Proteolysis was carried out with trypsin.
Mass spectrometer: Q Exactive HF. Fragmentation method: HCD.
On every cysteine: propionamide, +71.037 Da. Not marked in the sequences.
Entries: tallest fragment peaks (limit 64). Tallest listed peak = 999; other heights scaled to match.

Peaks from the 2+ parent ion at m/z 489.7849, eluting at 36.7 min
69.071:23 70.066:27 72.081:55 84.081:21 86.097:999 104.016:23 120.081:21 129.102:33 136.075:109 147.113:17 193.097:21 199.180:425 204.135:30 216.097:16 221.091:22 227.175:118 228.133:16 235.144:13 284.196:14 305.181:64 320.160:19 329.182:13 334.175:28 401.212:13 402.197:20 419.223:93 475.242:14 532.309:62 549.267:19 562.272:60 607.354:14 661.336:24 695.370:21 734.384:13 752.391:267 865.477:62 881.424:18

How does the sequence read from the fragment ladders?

For precursor m/z 489.7849 and charge 2+: neutral mass 977.555 Da.

The y ladder begins at 19.018 (water plus a proton) and is read from the C-terminus:
y1 147.113: +128.095 = K
y2 204.135: +57.022 = G
y3 305.181: +101.046 = T
y4 419.223: +114.042 = N
y5 532.309: +113.086 = L/I
y6 695.370: +163.061 = Y
y7 752.391: +57.021 = G
y8 865.477: +113.086 = L/I
Final y -> MH+: 113.09 = L/I

b series, N-terminal end first, starting from the mass of a proton (1.007):
b2 227.175: +226.168 = possibly L/I + L/I
b3 284.196: +57.021 = G

With a calculated mass of 977.555 Da, ILGYINTGK is the matched peptide. The mass differences alone cannot distinguish L from I.

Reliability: 0.99
Interpreted peaks: Imm-L/I (86.10); a2 (199.18); y7 (752.39); b2 (227.18); Imm-Y (136.08); y4 (419.22); y3 (305.18); y5 (532.31); y8 (865.48); y1-H2O (129.10); y2 (204.14); LGY internal (334.18); GY internal (221.09); GY-CO internal (193.10); y6 (695.37); Imm-K-NH3 (84.08); y4-NH3 (402.20); y1 (147.11); NT internal (216.10); IN internal (228.13); b3 (284.20); y7-H2O (734.38); INT internal (329.18); y4-H2O (401.21)
Further peaks fit a co-eluting peptide: VGYVSGWGR, charge 2, m/z 490.75; its peaks: b3 (320.16); y4 (475.24); y5 (562.27); y6 (661.34); y8 (881.42)